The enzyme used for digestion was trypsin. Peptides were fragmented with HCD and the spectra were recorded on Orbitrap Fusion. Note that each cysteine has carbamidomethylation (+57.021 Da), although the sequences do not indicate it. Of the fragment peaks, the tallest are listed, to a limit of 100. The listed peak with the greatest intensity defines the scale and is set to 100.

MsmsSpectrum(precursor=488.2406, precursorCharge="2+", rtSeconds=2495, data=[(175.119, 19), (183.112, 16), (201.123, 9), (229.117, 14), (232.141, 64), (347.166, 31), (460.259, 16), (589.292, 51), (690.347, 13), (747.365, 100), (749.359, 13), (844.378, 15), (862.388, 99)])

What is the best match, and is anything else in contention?
LDGTEIN[+0.9840]GR [99%]

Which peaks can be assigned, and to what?
y1 (175.119), y2 (232.141), y3 (347.166), y4 (460.259), y5 (589.292), y6 (690.347), y7 (747.365), y8 (862.388), b2 (229.117), y8-H2O (844.378), a2 (201.123)

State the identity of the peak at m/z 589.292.
Ion y5 is the peak at m/z 589.292: the last 5 residues (EINGR), charge 1+.

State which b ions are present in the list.
b2.

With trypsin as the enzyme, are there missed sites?
Zero missed sites.

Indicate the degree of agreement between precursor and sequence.
Taking 488.2407 as the calculated m/z, the error equals -0.2 ppm.